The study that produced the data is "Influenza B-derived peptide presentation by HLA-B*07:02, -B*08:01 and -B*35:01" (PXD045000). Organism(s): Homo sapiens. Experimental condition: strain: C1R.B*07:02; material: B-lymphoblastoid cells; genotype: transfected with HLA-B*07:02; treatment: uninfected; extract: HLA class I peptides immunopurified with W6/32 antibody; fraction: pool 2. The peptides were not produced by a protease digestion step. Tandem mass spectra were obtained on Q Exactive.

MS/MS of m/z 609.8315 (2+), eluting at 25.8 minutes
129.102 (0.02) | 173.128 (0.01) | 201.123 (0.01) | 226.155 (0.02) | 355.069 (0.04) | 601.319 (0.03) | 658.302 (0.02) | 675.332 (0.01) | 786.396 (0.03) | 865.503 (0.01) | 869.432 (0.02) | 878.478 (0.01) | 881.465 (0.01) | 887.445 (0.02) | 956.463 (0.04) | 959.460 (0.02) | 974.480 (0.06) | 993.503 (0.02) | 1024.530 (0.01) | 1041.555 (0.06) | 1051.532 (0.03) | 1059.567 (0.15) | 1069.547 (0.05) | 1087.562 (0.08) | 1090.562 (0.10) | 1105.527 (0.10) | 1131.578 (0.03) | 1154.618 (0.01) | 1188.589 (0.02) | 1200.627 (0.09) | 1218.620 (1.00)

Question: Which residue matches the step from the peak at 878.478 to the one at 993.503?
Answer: Between the peaks lies a gap of 115.025, matching aspartate (D), for which the residue mass is 115.027.

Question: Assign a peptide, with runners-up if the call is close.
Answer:
- KPDETSKTSIL [near certain, 99%]

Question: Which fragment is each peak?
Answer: b2 (226.155), prec-NH3^2 (601.319), b6 (658.302), b7 (786.396), b8-H2O (869.432), y8 (878.478), b8 (887.445), b9-H2O (956.463), b9 (974.480), y9 (993.503), a10 (1059.567), b10-H2O (1069.547), b10 (1087.562), y10 (1090.562)

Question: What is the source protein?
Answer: Zinc finger protein 638 (ZNF638, Q14966), residues 1372 to 1382.

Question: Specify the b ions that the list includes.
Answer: b2, b6, b7, b8, b9 and b10.

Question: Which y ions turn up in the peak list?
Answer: y8, y9 and y10.

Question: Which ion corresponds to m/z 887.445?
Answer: The peak at m/z 887.445 is b8: the first 8 residues (KPDETSKT), charge 1+.